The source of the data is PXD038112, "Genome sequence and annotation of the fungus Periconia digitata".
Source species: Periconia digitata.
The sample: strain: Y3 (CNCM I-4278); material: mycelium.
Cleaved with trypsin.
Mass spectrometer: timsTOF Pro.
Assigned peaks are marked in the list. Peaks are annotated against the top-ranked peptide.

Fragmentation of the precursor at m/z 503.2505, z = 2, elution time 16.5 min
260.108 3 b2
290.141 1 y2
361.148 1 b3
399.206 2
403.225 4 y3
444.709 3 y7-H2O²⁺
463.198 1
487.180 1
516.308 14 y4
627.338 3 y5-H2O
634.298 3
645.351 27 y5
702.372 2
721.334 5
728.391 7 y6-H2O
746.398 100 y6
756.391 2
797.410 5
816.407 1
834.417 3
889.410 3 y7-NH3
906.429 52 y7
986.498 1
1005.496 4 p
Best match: VC(+57.02)TELIDR - firm
PTMs: carbamidomethylation on C2; Molecular formula: C41H72N12O15S; Precursor mass error: -9.6 ppm; Share of listed intensity explained: 89%; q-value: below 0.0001; Source protein: Small ribosomal subunit protein uS10 domain-containing protein (PDIGIT_LOCUS12063, A0A9W4UQG5); Residues: 34-41; Precursor neutral mass: 1004.486 Da; Order not shown by the fragments: D7-R8